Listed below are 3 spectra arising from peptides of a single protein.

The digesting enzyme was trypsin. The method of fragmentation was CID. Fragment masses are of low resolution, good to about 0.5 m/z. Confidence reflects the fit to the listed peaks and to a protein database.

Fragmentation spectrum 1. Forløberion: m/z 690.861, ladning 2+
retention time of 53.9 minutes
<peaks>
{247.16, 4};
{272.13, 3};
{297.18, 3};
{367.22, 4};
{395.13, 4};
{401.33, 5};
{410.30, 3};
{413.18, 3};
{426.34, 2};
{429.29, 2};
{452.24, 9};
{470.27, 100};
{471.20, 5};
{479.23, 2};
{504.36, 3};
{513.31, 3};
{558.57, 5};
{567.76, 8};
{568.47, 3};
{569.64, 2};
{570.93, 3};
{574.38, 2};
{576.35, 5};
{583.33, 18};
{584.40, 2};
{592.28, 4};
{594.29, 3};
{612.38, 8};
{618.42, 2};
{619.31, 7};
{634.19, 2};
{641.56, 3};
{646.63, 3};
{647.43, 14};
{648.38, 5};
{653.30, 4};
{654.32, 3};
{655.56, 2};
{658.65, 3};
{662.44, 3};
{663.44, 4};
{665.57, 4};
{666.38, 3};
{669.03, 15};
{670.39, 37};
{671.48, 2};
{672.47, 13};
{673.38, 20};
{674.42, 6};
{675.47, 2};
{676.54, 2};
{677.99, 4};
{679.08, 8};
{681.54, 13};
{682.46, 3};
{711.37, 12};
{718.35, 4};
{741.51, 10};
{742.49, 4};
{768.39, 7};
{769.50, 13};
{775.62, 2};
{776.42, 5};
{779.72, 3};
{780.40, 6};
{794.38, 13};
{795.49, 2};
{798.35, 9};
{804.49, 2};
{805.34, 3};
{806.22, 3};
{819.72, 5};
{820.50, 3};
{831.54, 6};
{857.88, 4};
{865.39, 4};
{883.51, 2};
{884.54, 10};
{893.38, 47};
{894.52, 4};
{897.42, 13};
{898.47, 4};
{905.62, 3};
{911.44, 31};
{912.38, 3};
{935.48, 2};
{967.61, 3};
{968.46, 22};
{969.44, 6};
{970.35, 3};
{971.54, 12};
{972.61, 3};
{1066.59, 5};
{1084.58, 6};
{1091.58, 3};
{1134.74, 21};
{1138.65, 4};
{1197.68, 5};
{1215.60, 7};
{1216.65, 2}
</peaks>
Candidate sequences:
1) VFYSDVSIPTPR	very high
Identified fragments: 247.16 -> b2 | 272.13 -> y2 | 410.30 -> b3 | 452.24 -> y4-18 | 470.27 -> y4 | 471.20 -> y4 isotope | 479.23 -> b4-18 | 583.33 -> y5 | 594.29 -> b5-18 | 612.38 -> b5 | 670.39 -> y6 | 671.48 -> y6 isotope | 711.37 -> b6 | 769.50 -> y7 | 780.40 -> b7-18 | 798.35 -> b7 | 883.51 -> a8 | 884.54 -> y8 | 893.38 -> b8-18 | 894.52 -> b8-18 isotope | 911.44 -> b8 | 912.38 -> b8 isotope | 971.54 -> y9 | 972.61 -> y9 isotope | 1091.58 -> b10-18 | 1134.74 -> y10

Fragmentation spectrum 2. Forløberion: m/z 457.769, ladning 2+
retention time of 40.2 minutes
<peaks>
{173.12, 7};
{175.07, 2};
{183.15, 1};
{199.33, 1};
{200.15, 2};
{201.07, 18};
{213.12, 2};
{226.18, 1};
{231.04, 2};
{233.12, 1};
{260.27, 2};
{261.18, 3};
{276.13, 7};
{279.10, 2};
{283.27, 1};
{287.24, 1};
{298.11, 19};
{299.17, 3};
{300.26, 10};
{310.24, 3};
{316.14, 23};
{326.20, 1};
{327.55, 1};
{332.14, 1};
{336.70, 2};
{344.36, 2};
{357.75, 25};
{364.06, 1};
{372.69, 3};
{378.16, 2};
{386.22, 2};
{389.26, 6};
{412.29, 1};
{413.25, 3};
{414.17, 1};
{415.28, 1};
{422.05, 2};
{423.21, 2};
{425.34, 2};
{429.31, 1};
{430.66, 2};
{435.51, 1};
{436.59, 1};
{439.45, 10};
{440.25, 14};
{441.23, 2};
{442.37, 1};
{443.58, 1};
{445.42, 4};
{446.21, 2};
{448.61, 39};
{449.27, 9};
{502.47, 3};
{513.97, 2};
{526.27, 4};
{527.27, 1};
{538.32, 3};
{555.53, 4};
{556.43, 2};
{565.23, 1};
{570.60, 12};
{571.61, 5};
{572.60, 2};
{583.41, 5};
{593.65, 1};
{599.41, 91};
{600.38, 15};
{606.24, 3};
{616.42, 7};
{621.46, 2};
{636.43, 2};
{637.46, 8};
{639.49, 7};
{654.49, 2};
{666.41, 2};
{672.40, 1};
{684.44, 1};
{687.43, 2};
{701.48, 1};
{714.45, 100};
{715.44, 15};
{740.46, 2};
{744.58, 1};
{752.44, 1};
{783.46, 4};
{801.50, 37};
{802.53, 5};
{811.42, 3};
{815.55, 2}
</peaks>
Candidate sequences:
1) ISDPLLTR	very high
Identified fragments: 173.12 -> a2 | 201.07 -> b2 | 276.13 -> y2 | 298.11 -> b3-18 | 300.26 -> y5(2+) | 316.14 -> b3 | 357.75 -> y6(2+) | 389.26 -> y3 | 413.25 -> b4 | 448.61 -> prec-18(2+) | 502.47 -> y4 | 526.27 -> b5 | 527.27 -> b5 isotope | 599.41 -> y5 | 600.38 -> y5 isotope | 621.46 -> b6-18 | 639.49 -> b6 | 714.45 -> y6 | 715.44 -> y6 isotope | 783.46 -> y7-18 | 801.50 -> y7 | 802.53 -> y7 isotope

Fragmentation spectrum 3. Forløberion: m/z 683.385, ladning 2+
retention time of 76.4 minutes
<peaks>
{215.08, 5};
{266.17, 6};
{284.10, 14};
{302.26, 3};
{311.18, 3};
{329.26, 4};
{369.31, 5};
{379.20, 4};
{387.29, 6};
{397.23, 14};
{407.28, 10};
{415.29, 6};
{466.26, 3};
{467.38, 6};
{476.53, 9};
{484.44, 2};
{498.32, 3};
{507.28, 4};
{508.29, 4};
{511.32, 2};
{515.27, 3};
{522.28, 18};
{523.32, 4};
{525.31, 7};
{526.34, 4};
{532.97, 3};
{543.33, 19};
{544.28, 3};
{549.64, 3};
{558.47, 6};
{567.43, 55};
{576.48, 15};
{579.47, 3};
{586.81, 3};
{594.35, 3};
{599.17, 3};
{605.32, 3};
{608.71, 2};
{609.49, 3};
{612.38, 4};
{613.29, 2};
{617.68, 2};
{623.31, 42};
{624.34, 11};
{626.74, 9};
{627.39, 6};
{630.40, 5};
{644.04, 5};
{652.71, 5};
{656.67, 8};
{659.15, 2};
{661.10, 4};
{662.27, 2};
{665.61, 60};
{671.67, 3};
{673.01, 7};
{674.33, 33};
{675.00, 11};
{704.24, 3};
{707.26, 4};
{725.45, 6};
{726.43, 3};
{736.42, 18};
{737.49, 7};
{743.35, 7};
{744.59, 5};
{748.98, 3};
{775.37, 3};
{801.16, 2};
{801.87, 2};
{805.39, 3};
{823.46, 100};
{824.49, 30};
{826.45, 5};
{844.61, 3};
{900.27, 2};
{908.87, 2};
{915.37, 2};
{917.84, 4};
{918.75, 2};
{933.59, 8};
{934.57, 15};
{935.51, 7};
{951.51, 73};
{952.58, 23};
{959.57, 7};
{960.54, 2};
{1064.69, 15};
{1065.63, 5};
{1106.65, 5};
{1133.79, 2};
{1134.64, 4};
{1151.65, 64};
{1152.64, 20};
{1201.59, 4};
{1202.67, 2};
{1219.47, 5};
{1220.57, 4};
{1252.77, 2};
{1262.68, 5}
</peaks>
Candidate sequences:
1) LTSLQSITDFLK	very high
Identified fragments: 215.08 -> b2 | 284.10 -> b3-18 | 302.26 -> b3 | 387.29 -> a4 | 397.23 -> b4-18 | 407.28 -> y3 | 415.29 -> b4 | 476.53 -> y8(2+) | 515.27 -> a5 | 522.28 -> y4 | 523.32 -> y4 isotope | 525.31 -> b5-18 | 543.33 -> b5 | 544.28 -> b5 isotope | 567.43 -> y10-18(2+) | 576.48 -> y10(2+) | 605.32 -> y5-18 | 612.38 -> b6-18 | 623.31 -> y5 | 624.34 -> y5 isotope | 626.74 -> y11(2+) | 630.40 -> b6 | 674.33 -> prec-18(2+) | 725.45 -> b7-18 | 736.42 -> y6 | 737.49 -> y6 isotope | 743.35 -> b7 | 823.46 -> y7 | 824.49 -> y7 isotope | 826.45 -> b8-18 | 844.61 -> b8 | 933.59 -> y8-18 | 934.57 -> y8-17 | 935.51 -> y8-17 isotope | 951.51 -> y8 | 952.58 -> y8 isotope | 959.57 -> b9 | 960.54 -> b9 isotope | 1064.69 -> y9 | 1065.63 -> y9 isotope | 1106.65 -> b10 | 1134.64 -> y10-17 | 1151.65 -> y10 | 1152.64 -> y10 isotope | 1201.59 -> b11-18 | 1252.77 -> y11

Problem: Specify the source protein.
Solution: ATP-dependent Lon protease (SAMN02745229_04026, A0A1M6G4H5, Butyrivibrio fibrisolvens).

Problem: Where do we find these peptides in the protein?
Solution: VFYSDVSIPTPR (27-38), LTSLQSITDFLK (168-179), ISDPLLTR (398-405).

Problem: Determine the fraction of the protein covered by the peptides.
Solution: Coverage by residue: 32 of 501 (6%).